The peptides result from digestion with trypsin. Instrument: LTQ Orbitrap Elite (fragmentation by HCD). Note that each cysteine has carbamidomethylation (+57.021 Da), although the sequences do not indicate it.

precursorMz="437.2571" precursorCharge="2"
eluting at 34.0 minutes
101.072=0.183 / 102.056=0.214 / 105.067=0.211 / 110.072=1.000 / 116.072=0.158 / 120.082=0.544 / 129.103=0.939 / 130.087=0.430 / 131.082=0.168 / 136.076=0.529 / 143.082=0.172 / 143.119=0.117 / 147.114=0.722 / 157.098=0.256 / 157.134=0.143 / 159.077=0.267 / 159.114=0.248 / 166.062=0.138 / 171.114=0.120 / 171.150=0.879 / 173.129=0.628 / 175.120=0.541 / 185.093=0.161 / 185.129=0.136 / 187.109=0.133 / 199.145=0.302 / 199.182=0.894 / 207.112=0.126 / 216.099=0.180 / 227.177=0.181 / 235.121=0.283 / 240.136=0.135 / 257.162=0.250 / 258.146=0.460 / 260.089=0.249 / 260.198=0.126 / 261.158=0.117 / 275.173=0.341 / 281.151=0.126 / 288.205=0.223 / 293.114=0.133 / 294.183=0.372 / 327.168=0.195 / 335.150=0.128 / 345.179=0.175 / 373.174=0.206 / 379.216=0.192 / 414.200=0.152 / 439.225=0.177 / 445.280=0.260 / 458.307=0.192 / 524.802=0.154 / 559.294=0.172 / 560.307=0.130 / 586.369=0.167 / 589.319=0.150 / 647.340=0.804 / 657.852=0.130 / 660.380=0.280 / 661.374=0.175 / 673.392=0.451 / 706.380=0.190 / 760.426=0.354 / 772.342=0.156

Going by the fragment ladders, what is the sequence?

In neutral form, the 2+ precursor at m/z 437.2571 has a mass of 872.500 Da.

y ions, from the C-terminus, starting at water plus a proton (19.018):
y1 147.114: +128.096 = K
y2 275.173: +128.059 = Q
y4 445.280: +170.107 = a gap consistent with A + V, or G + L/I
y5 560.307: +115.027 = D
y6 647.340: +87.033 = S
y7 760.426: +113.086 = L/I
From the end of the y ladder to the whole peptide (MH+): 113.08 = L/I

Result: LLSD[170.107]QK, incomplete where a mass is shown. L = Leu or Ile.

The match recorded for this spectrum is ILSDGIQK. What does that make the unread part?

- GI: calculated 170.106, observed 170.107
Total: 872.497 Da calculated, 872.500 Da from the precursor.

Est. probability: 99%
Annotated peaks:
101.072	imm Q
129.103	y1-H2O
130.087	y1-NH3
147.114	y1
199.182	a2
227.177	b2
257.162	y2-H2O
258.146	y2-NH3
260.089	internal SDG
275.173	y2
373.174	internal LSDG
414.200	internal DGIQ
445.280	y4
560.307	y5
647.340	y6
760.426	y7